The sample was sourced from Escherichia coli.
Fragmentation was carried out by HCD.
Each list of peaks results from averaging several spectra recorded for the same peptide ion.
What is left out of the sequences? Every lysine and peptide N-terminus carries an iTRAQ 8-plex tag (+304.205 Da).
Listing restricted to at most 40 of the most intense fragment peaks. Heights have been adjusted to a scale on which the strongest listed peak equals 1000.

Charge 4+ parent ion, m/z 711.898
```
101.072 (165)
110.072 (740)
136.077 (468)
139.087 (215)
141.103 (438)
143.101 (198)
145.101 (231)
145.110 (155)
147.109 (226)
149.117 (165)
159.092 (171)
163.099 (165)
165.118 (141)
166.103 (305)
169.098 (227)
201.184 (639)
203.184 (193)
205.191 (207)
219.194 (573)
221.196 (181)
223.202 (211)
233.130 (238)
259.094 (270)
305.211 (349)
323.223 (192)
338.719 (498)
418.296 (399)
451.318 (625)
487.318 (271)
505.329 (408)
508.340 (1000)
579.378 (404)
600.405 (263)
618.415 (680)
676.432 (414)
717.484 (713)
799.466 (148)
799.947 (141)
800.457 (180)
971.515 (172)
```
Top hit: LSLVPYGNEAIHVDELNPAGK
Confidence: near certain, 99%
Other candidates: -
Modified residues: only the fixed ones
Chemical formula: C114[13C]14H206N32[15N]2O38
Bonds covered: 10 of 20
Organism: Escherichia coli
Residues whose order the peaks leave open: P5-H12, V13-E15, L16-N17
Assignments:
```
101.072 (165) (?)
110.072 (740) (immonium H)
136.077 (468) (immonium Y)
139.087 (215) (?)
141.103 (438) (int(PA-CO))
143.101 (198) (?)
145.101 (231) (?)
145.110 (155) (?)
147.109 (226) (?)
149.117 (165) (?)
159.092 (171) (?)
163.099 (165) (?)
165.118 (141) (?)
166.103 (305) (?)
169.098 (227) (int(PA))
201.184 (639) (?)
203.184 (193) (?)
205.191 (207) (?)
219.194 (573) (?)
221.196 (181) (?)
223.202 (211) (?)
233.130 (238) (?)
259.094 (270) (?)
305.211 (349) (cleaved tag)
323.223 (192) (?)
338.719 (498) (y4++)
418.296 (399) (b1)
451.318 (625) (y1)
487.318 (271) (b2-H2O)
505.329 (408) (b2)
508.340 (1000) (y2)
579.378 (404) (y3)
600.405 (263) (b3-H2O)
618.415 (680) (b3)
676.432 (414) (y4)
717.484 (713) (b4)
799.466 (148) (?)
799.947 (141) (b12++)
800.457 (180) (b12++ iso1)
971.515 (172) (b15++)
```